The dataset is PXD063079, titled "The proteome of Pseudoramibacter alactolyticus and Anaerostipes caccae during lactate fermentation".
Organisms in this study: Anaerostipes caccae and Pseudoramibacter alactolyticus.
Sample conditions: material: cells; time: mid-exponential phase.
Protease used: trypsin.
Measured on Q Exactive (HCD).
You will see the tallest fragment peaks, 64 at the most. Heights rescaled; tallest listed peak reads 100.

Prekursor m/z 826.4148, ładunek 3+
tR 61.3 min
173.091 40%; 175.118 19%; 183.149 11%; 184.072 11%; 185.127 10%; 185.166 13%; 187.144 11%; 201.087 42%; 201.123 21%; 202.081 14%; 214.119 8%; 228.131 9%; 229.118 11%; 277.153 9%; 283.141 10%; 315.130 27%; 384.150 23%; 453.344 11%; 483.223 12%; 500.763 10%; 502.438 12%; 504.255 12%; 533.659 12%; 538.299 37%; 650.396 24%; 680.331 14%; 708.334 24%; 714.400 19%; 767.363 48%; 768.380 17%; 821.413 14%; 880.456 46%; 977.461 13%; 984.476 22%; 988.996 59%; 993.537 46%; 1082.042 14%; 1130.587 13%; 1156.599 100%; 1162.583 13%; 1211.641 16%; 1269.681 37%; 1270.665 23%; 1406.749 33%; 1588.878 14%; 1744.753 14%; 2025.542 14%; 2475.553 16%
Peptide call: AENSVLDDLNHLYLINDSYIR, probability 0.99
Elemental formula: C109H169N29O37
Calculated monoisotopic mass: 2476.2234 Da
Mass error: -0.3 ppm
Matched intensity: 63%
Neutral mass: 2476.223 Da
Assignments: 1156.599 [y9]; 988.996 [y16²⁺]; 767.363 [y6]; 993.537 [y8]; 880.456 [y7]; 201.087 [b2]; 173.091 [a2]; 1269.681 [y10]; 538.299 [y4]; 1406.749 [y11]; 315.130 [b3]; 384.150 [b4-H2O]; 201.123 [int. LD-CO]; 175.118 [y1]; 1082.042 [y18²⁺]; 202.081 [int. NS]; 1130.587 [y19-NH3²⁺]; 483.223 [b5-H2O]; 184.072 [int. NS-H2O]; 229.118 [int. LD]; 277.153 [int. LY]